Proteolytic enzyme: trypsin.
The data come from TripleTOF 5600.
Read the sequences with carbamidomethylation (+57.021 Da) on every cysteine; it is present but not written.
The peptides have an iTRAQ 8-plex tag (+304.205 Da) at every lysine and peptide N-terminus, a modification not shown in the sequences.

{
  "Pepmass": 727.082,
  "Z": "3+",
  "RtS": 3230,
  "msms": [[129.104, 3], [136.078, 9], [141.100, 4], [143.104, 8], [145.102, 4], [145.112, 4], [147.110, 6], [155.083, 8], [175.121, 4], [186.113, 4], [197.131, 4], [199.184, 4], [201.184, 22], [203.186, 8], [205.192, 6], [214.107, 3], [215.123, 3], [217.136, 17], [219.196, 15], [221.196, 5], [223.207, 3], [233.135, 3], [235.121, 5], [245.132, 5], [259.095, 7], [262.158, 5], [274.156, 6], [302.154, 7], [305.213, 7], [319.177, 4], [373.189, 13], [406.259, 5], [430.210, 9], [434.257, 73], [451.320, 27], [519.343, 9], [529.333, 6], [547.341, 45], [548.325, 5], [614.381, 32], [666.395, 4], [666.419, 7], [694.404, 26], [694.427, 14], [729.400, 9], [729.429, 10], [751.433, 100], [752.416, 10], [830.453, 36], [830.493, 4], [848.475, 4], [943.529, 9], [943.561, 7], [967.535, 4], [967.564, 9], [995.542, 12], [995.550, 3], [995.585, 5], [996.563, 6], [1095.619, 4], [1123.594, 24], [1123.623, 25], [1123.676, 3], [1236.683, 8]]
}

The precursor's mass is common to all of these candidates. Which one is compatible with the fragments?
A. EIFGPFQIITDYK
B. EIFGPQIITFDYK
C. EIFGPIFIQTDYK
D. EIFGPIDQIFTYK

A, that is, EIFGPFQIITDYK. Tally of matched b and y ions: 13 for A, 8 for B, 9 for C and 7 for D.

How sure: secure
Fragment assignments: Y immonium at 136.078 | int GP at 155.083 | intact tag at 305.213 | int PFQ at 373.189 | a1 at 406.259 | int GPFQ at 430.210 | b1 at 434.257 | y1 at 451.320 | a2 at 519.343 | b2-H2O at 529.333 | b2 at 547.341 | y2 at 614.381 | a3 at 666.419 | b3 at 694.404 | y3 at 729.400 | b4 at 751.433 | y4 at 830.453 | b5 at 848.475 | y5 at 943.529 | b6 at 995.550 | a7 at 1095.619 | b7 at 1123.623 | b8 at 1236.683